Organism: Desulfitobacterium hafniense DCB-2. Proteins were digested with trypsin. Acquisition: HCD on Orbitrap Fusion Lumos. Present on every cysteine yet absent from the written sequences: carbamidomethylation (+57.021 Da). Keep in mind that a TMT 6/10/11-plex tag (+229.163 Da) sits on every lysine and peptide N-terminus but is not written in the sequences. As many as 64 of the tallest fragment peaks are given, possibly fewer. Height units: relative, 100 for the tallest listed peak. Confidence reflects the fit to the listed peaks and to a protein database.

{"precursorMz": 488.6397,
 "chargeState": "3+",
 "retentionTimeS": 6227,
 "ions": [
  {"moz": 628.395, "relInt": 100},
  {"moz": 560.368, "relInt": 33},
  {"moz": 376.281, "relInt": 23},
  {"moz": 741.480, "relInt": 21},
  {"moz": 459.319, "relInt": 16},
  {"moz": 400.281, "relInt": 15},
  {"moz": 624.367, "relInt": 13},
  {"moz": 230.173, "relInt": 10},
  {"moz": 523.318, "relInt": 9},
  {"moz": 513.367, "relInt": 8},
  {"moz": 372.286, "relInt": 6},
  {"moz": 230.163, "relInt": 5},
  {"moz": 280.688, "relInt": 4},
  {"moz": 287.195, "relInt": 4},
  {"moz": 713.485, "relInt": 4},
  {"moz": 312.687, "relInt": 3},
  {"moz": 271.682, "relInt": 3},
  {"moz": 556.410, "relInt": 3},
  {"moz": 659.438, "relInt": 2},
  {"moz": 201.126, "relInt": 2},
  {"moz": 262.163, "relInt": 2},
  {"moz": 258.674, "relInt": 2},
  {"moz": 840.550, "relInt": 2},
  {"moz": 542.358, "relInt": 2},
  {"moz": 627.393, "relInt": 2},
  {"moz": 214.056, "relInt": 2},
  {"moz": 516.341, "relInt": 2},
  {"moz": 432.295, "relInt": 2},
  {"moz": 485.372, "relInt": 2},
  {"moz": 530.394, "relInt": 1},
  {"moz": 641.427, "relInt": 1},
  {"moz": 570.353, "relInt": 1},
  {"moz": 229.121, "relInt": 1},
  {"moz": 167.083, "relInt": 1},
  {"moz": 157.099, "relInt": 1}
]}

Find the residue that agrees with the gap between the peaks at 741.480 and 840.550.
Gap: 99.070 | Match: valine (V) | Residue mass: 99.068

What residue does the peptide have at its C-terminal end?
Lysine, written K.

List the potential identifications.
GIIDLVTM[+15.9949]K (confidence 99%)

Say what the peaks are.
628.40 -> b4, 560.37 -> y3-CH4SO, 376.28 -> y1, 741.48 -> b5, 459.32 -> y2-CH4SO, 400.28 -> b2, 624.37 -> y3, 230.17 -> intact tag, 523.32 -> y2, 513.37 -> b3, 372.29 -> a2, 230.16 -> y2-CH4SO++, 280.69 -> y3-CH4SO++, 287.20 -> b1, 713.49 -> a5, 312.69 -> y3++, 659.44 -> y4-CH4SO, 201.13 -> VT internal, 262.16 -> y2++, 840.55 -> b6, 485.37 -> a3, 229.12 -> ID internal